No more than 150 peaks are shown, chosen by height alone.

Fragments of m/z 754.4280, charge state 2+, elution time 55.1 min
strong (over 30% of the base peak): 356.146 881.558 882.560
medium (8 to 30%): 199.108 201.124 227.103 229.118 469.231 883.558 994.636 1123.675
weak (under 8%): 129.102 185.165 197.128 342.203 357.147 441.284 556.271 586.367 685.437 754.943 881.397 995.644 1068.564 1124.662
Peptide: ASPEELPVVGQLLR (confidence 90%)
Molecular formula: C67H114N18O21 | Error: +0.6 ppm | Intensity explained: 84% | Cleavages seen: 5 of 13 | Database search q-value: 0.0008 | Source protein: Testis-expressed protein 10 (Tex10, Q3URQ0) | Taxon: Mus musculus
Peak identities: y5 586.367; y6 685.437; y8 881.558; y8++ 441.284; y9 994.636; y10 1123.675; int. PV 197.128; int. PE-CO 199.108; int. PE 227.103; int. PEE 356.146; int. PEEL 469.231; int. PEE isotope 357.147; y8 isotope 882.560; y8 2nd isotope 883.558; y9 isotope 995.644

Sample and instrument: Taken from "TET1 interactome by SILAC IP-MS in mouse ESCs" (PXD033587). The material is from Mus musculus. The sample: material: embryonic stem cells; silac mix: Tet1 FLAG IP (light) vs empty vector IP (heavy). Peptides were generated by digestion with trypsin. The instrument in this experiment was LTQ Orbitrap Velos; ions were fragmented by HCD.